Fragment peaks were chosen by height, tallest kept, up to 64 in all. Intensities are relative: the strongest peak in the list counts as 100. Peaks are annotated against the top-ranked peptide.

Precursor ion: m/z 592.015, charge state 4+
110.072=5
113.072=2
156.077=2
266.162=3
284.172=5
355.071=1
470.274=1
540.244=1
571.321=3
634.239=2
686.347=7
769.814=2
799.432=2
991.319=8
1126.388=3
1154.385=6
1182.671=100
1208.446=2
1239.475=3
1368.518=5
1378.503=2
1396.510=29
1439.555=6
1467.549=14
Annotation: 284.172: y2, 470.274: y4, 571.321: y5, 686.347: y6, 799.432: y7, 991.319: b9, 1154.385: b10, 1396.510: b12, 1467.549: b13, 266.162: y2-H2O, 1378.503: b12-H2O, 1126.388: a10, 1368.518: a12, 1439.555: a13, 110.072: imm H
First choice: GMSVTC(+57.02)TSEYIEAVIDTSVHK and a calcium ion in place of two protons (+37.947 Da), position not fixed by the fragments
Est. probability: 0.40
Precursor neutral mass: 2364.031 Da

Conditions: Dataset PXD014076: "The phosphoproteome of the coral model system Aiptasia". Sample species: Exaiptasia diaphana. Urea lysis, FASP trypsin/Lys-C digestion, high pH reversed-phase fractionation, TiO2 phosphopeptide enrichment, nanoLC on C18 with Q Exactive HF (DDA) or Orbitrap Fusion Lumos (DIA). Sample details: material: whole anemones; extract: TiO2 phosphopeptide enrichment after high pH fractionation. Cleavage enzyme: trypsin. Fragment m/z values are singly charged equivalents where a charge could be assigned, and as recorded otherwise.